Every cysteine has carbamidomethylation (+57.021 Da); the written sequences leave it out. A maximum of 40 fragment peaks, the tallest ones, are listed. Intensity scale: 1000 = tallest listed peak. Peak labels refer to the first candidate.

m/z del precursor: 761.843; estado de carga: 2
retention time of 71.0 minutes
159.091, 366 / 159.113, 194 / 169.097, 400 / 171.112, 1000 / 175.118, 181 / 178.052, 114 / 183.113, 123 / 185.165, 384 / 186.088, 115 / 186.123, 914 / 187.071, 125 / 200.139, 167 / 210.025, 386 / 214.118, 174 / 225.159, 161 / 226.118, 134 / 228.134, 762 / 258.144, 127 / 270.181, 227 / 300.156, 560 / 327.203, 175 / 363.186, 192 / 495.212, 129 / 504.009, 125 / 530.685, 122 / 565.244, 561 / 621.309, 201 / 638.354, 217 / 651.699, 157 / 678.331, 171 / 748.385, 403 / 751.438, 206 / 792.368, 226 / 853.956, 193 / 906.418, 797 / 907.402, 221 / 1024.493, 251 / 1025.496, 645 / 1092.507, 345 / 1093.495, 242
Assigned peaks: y3 363.186, y5 565.244, y6 678.331, y7 792.368, y8 906.418, y9 1092.507, b2 171.112, b3 300.156, y2-18 258.144, W immonium 159.091
Leading candidate: LGEMWNNLSDSEK (prob. 0.99)
Modified residues: none; Elemental formula: C64H99N17O24S; Intensity explained: 36%; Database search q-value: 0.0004; Precursor neutral mass: 1521.671 Da

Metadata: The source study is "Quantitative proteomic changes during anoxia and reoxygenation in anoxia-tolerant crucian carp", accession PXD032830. Conditions of this sample: organism: Carassius carassius. enzyme=trypsin. Acquisition was done on Q Exactive.